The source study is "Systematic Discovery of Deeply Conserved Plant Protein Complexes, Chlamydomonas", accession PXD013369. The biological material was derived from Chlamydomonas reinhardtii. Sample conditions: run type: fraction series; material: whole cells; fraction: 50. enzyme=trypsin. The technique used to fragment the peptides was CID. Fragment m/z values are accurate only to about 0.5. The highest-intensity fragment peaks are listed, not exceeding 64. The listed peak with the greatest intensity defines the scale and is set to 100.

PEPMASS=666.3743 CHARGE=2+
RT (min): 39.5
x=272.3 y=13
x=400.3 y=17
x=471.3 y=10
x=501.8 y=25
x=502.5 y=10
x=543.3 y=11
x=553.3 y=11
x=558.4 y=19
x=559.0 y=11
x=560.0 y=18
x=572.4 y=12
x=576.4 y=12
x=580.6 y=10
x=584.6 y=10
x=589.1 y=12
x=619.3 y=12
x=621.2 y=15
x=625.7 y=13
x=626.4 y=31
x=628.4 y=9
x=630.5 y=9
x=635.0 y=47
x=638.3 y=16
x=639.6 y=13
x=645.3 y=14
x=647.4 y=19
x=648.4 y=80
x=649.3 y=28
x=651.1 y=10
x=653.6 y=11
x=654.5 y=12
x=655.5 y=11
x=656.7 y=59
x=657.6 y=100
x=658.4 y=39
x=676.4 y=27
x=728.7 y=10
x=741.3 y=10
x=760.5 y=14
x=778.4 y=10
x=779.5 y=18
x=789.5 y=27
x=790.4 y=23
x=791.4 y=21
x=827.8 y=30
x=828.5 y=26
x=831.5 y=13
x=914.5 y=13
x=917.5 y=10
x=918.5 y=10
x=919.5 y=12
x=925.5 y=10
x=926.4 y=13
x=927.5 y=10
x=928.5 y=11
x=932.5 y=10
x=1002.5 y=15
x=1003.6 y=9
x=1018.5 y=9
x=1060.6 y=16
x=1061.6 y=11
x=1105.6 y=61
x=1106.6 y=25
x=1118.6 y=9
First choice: IISTQLGTELEK
Confidence: very high, 99%
Modifications: none
Formula: C58H102N14O21
Theoretical neutral mass: 1330.7344 Da
Explained intensity: 26%
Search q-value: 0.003
Protein match: Acyl carrier protein (CHLRE_13g577100v5, Q6UKY5)
Taxon: Chlamydomonas reinhardtii
Observed mass: 1330.734 Da
Peptide ends: one end was not made by the enzyme
Order not fixed by the main ion series: T8-K12
Annotation: 657.6: prec-18^2 | 1105.6: y(10) | 676.4: y(6) | 789.5: y(7) | 1106.6: y(10) 13C | 638.3: b(6)-18 | 926.4: b(9)-17 | 619.3: y(5) | 543.3: b(5) | 925.5: b(9)-18 | 917.5: y(8) | 1018.5: y(9)